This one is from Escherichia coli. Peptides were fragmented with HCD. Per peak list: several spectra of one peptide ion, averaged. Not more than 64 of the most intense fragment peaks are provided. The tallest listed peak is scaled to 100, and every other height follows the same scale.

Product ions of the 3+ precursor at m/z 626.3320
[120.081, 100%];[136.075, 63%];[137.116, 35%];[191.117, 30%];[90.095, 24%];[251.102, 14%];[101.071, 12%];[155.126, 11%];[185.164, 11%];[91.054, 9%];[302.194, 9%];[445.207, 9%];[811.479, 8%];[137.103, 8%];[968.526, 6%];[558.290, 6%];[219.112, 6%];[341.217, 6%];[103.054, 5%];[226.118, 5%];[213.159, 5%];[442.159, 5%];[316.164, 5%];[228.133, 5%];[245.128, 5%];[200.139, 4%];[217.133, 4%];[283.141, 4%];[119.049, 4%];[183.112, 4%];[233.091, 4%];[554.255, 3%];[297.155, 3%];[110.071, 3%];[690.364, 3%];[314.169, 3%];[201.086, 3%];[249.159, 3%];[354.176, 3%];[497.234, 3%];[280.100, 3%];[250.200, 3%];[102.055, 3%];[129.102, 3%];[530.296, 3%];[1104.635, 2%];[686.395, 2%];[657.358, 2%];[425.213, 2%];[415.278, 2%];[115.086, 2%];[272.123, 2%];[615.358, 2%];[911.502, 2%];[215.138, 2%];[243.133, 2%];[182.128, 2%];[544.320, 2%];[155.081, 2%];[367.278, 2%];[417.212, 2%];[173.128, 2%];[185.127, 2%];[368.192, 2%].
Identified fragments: 155.126 is y1 +K[Label:13C(6)15N(2)] | 302.194 is y2 +F | 415.278 is y3 +I | 544.320 is y4 +E | 615.358 is y5 +A | 686.395 is y6 +A | 911.502 is y8 +PQ | 968.526 is y9 +G | 1104.635 is y10 +K[Label:13C(6)15N(2)] | 219.112 is b2 +AF | 137.116 is y1-H2O | 191.117 is a2 | 354.176 is a3 | 155.081 is int(GP) | 201.086 is int(AE) | 215.138 is int(EI-CO) | 226.118 is int(PQ) | 243.133 is int(EI) | 250.200 is int(LK[Label:13C(6)15N(2)]) | 272.123 is int(AAE) | 283.141 is int(GPQ) | 297.155 is int(PQA) | 314.169 is int(AEI) | 368.192 is int(PQAA) | 442.159 is int(YDY) | 497.234 is int(PQAAE) | 101.071 is imm Q | 102.055 is imm E | 120.081 is imm F | 136.075 is imm Y
Rank 1: AFYDYLK[Label:13C(6)15N(2)]GPQAAEIFK[Label:13C(6)15N(2)]
Probability: 99%
Mods: a heavy SILAC label on K7 and a heavy SILAC label on K16; Chemical formula: C78[13C]12H129N15[15N]4O24; Calculated monoisotopic mass: 1875.9742 Da; Share of listed intensity explained: 65%; Order taken from the database: A1-F2, Y3-L6, P9-Q10